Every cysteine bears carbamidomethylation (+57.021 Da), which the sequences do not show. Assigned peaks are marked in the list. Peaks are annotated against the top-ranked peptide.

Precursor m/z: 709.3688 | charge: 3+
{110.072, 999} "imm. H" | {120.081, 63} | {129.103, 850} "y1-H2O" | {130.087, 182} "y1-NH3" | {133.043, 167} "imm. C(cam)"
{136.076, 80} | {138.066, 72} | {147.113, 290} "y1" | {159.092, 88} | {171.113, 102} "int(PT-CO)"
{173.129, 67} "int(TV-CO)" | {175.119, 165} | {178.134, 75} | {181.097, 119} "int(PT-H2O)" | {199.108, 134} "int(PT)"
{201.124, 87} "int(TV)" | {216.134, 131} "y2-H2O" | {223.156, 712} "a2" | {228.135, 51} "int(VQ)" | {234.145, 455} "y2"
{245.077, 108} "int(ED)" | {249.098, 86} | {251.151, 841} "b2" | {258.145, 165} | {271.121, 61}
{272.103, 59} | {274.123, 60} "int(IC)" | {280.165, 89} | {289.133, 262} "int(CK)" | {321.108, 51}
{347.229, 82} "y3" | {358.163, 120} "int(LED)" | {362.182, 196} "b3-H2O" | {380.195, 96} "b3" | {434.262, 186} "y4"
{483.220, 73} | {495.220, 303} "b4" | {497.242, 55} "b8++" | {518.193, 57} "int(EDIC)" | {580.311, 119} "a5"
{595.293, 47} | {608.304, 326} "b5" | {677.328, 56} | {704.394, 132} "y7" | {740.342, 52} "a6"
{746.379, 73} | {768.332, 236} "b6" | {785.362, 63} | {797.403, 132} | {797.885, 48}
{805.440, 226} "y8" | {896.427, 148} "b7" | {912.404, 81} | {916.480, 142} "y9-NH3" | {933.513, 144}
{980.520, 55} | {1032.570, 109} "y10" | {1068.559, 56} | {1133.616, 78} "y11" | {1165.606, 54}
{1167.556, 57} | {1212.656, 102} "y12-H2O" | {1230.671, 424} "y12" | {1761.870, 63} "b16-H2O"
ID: HLEDICKPTVQTGNVSISK
Assignment confidence: high
Theoretical neutral mass: 2125.0838 Da | Precursor error: +0.4 ppm | Observed mass: 2125.085 Da | Stretches of unproven order: H1-L2, V10-Q11, G13-V15

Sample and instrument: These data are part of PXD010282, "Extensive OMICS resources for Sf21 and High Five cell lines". The study's record names Spodoptera frugiperda and Trichoplusia ni. Sample conditions: strain: Sf21; material: cells; extract: tryptic peptides, high pH reversed-phase prefractionated; method: MaxQuant Andromeda peak list, HCD FTMS. Protein digestion was performed with trypsin. Multiply charged fragments may be listed at their singly charged m/z, since the data were charge-deconvoluted.